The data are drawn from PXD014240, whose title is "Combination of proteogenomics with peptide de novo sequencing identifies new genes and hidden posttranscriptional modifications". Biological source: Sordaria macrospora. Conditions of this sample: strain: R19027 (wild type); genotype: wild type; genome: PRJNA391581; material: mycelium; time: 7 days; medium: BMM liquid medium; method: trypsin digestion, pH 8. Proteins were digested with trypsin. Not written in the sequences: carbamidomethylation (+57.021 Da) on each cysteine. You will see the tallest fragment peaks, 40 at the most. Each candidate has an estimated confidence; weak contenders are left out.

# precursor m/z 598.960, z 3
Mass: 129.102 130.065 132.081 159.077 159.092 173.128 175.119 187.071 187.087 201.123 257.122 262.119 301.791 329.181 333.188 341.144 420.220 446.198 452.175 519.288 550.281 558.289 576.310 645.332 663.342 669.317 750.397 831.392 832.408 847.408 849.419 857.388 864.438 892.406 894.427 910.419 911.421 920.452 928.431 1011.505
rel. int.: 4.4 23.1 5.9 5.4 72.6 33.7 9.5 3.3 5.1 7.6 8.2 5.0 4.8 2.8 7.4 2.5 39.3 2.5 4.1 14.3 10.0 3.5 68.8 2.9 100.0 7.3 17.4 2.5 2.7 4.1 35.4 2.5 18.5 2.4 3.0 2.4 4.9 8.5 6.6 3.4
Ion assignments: 175.119 is y1, 333.188 is y3, 420.220 is y4, 519.288 is y5, 576.310 is y6, 663.342 is y7, 849.419 is y8, 920.452 is y9, 201.123 is b2, 329.181 is b3, 558.289 is b5, 645.332 is y7-H2O, 669.317 is b6-H2O, 928.431 is b9-H2O, 173.128 is a2, 159.077 is SA internal, 257.122 is QQ internal, 159.092 is Imm-W
Interpretation: SIQQTESTAWSGVSSAR
ID confidence: 99%
Calculated mass: 1793.8544 Da
Matched intensity: 76%
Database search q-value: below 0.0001
Order not fixed by the main ion series: S1-I2, Q4-T5, E6-T8, S15-A16